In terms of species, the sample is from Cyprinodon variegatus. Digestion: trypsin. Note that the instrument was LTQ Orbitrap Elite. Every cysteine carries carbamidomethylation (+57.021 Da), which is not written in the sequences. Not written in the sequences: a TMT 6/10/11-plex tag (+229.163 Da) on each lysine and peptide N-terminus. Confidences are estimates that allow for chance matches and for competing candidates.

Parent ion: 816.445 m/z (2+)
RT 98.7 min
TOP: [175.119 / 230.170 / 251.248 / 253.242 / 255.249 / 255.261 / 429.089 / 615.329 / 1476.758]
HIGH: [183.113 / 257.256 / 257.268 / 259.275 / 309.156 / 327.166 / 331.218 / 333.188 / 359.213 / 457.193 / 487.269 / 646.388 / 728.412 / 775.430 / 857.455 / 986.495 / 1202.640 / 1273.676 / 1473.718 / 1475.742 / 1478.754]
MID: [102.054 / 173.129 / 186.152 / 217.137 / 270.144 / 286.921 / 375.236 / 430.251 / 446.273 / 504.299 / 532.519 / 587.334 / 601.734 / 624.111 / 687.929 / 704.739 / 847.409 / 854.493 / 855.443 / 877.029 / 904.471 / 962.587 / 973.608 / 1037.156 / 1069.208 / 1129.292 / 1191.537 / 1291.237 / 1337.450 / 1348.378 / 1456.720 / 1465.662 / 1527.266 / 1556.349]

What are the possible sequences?
EAGQLEETVATVR, probability 0.99

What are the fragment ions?
E immonium 102.054, y1 175.119, whole tag 230.170, a1 331.218, b1 359.213, y3 375.236, b2 430.251, y4 446.273, b3 487.269, a4 587.334, b4 615.329, y6 646.388, b5 728.412, y7 775.430, b6 857.455, y8 904.471, b7 986.495, y11 1202.640, y12 1273.676

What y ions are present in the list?
y1, y3, y4, y6, y7, y8, y11 and y12.

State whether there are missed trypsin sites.
Missed sites: 0.